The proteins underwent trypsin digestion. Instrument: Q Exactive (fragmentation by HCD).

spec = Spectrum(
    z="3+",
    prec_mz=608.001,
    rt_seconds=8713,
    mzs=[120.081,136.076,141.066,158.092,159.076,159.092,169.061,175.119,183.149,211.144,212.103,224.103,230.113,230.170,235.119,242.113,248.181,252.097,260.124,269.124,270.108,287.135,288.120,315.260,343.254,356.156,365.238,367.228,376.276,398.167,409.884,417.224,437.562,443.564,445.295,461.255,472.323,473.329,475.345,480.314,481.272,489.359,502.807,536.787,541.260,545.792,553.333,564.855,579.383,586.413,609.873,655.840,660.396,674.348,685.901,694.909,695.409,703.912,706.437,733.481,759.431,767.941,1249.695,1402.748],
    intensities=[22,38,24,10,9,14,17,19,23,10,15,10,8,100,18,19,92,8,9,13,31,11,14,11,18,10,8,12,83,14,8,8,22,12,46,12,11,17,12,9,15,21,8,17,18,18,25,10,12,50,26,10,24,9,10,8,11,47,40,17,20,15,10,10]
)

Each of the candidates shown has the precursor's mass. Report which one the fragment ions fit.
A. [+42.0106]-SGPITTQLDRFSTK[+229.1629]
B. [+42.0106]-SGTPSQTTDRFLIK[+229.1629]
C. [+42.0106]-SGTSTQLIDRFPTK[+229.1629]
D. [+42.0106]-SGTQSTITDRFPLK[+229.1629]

It is D, [+42.0106]-SGTQSTITDRFPLK[+229.1629]. Match counts for b and y ions: 1 for A, 4 for B, 5 for C and 12 for D.

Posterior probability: 99%
Fragment ions: 120.08 [immonium F], 159.08 [a_2], 169.06 [b_2-H2O], 230.17 [intact tag], 260.12 [a_3], 269.12 [int. GTQ-H2O], 270.11 [b_3-H2O], 287.14 [int. GTQ], 288.12 [b_3], 376.28 [y_1], 398.17 [b_4-H2O], 445.30 [y_5++], 489.36 [y_2], 502.81 [y_6++], 553.33 [y_7++], 586.41 [y_3], 609.87 [y_8++], 660.40 [y_9++], 694.91 [y_10-H2O++], 695.41 [y_10-H2O++ 13C], 703.91 [y_10++], 733.48 [y_4], 759.43 [y_11-NH3++], 767.94 [y_11++]